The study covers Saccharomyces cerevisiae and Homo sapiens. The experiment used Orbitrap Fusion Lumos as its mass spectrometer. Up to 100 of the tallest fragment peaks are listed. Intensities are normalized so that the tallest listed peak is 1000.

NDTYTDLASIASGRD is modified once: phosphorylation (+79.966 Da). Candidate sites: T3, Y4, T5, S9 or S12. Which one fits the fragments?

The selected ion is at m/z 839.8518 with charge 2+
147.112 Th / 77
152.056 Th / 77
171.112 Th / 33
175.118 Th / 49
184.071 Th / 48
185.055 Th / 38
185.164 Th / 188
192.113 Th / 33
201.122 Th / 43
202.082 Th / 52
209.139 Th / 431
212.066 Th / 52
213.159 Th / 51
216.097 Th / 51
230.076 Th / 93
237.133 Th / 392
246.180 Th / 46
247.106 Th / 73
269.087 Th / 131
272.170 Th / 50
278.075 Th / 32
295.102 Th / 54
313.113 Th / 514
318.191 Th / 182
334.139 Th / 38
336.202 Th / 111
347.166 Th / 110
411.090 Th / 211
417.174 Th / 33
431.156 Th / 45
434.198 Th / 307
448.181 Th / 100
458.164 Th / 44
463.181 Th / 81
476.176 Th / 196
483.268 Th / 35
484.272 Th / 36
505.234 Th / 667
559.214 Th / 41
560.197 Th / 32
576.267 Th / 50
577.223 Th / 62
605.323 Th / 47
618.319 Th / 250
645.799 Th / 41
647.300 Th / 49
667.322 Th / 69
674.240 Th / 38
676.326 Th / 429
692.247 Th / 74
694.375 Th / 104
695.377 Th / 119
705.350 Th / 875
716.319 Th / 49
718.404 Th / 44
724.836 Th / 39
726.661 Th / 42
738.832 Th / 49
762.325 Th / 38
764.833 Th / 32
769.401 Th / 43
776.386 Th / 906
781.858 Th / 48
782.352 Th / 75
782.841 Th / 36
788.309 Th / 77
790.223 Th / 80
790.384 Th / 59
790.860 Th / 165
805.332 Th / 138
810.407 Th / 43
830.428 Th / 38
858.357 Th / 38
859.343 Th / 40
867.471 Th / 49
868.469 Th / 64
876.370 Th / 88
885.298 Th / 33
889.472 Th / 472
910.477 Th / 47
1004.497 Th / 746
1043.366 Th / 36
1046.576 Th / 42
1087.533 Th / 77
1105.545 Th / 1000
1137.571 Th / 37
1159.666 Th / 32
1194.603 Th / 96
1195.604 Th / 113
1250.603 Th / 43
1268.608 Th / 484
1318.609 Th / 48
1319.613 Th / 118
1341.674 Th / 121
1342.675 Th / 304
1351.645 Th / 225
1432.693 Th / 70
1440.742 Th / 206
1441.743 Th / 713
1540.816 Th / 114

On the basis of b3 at 411.090 and y12 at 1268.608, the site that fits is T3, not Y4. There is a fit between b3 at 411.090, y11 at 1105.545 and y12 at 1268.608 and T3, and none between b3 at 411.090, y11 at 1105.545 and y12 at 1268.608 and T5. y7 at 705.350, y8 at 776.386 and y11 at 1105.545 will fit T3 but will not fit S9. Position of the modification: T3. Written out: NDT[+79.9663]YTDLASIASGRD.

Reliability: 0.99
Fragment assignments: SI internal at 201.12 | a2 at 202.08 | b2-H2O at 212.07 | ASG internal at 216.10 | b2 at 230.08 | b3-H3PO4 at 313.11 | y3 at 347.17 | b3 at 411.09 | y4-NH3 at 417.17 | y4 at 434.20 | b4-H3PO4 at 476.18 | y5 at 505.23 | b5-H3PO4 at 577.22 | y6 at 618.32 | y13-H3PO4²⁺ at 676.33 | b6-H3PO4 at 692.25 | y7 at 705.35 | y8 at 776.39 | b6 at 790.22 | p-H3PO4²⁺ at 790.86 | b7-H3PO4 at 805.33 | b8-H3PO4 at 876.37 | b7-H2O at 885.30 | y9 at 889.47 | y10 at 1004.50 | b9-H2O at 1043.37 | y11-H2O at 1087.53 | y11 at 1105.55 | y12-H2O at 1250.60 | y12 at 1268.61 | y13-H3PO4 at 1351.65